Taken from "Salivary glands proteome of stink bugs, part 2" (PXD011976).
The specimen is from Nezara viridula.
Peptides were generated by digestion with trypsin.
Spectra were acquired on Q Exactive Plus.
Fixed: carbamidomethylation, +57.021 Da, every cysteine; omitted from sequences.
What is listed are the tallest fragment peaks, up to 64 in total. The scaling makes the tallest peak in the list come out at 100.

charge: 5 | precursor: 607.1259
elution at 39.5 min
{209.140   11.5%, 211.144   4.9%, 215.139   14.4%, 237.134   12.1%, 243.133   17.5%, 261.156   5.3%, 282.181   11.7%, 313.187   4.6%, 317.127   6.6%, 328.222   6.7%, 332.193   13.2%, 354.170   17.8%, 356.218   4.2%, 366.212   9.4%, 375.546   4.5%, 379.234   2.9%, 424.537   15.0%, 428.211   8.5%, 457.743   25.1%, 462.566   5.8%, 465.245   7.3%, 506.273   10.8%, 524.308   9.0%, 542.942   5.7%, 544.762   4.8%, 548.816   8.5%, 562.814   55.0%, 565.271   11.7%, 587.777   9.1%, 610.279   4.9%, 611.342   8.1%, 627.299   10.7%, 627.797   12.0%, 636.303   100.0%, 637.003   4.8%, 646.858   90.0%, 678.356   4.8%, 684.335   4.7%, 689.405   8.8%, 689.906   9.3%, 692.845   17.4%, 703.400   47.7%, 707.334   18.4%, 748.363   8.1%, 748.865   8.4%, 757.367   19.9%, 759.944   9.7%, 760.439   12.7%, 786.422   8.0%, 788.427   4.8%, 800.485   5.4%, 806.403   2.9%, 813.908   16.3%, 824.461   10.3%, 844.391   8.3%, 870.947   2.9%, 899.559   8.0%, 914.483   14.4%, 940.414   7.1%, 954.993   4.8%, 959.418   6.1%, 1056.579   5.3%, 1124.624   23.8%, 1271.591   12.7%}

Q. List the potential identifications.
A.
- HVIDAHIQPIPAILEIPSKDHPYDANK (99%)

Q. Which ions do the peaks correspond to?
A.
209.140	a2
211.144	PI internal
215.139	LE-CO internal
237.134	b2
243.133	LE internal
261.156	y2
282.181	IPA internal
313.187	PSK internal
332.193	y3
354.170	y6++
356.218	ILE internal
375.546	b10+++
379.234	PIPA internal
424.537	y11+++
428.211	PSKD internal
457.743	b8++
465.245	b4
506.273	b9++
524.308	PAILE internal
542.942	y14+++
562.814	b10++
565.271	PSKDH internal
587.777	y10++
610.279	y5
611.342	b11++
627.299	y11-H2O++
627.797	y11-H2O++ isotope
636.303	y11++
646.858	b12++
684.335	y12-NH3++
692.845	y12++
703.400	b13++
707.334	y6
748.363	y13-H2O++
748.865	y13-H2O++ isotope
757.367	y13++
759.944	b14++
760.439	b14++ isotope
786.422	b7
813.908	y14++
824.461	b15++
844.391	y7
914.483	b8
959.418	y8
1124.624	b10
1271.591	y11

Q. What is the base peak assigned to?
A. Ion y11++ is the peak at m/z 636.303: the last 11 residues (PSKDHPYDANK), charge 2+.

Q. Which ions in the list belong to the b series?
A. b2, b4, b7, b8, b9, b10, b11, b12, b13, b14 and b15.

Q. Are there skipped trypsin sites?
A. The number of missed sites is 1: after K19.

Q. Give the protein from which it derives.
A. V-type proton ATPase subunit F (NEZAVI_LOCUS10823, A0A9P0HHI2), residues 80 to 106.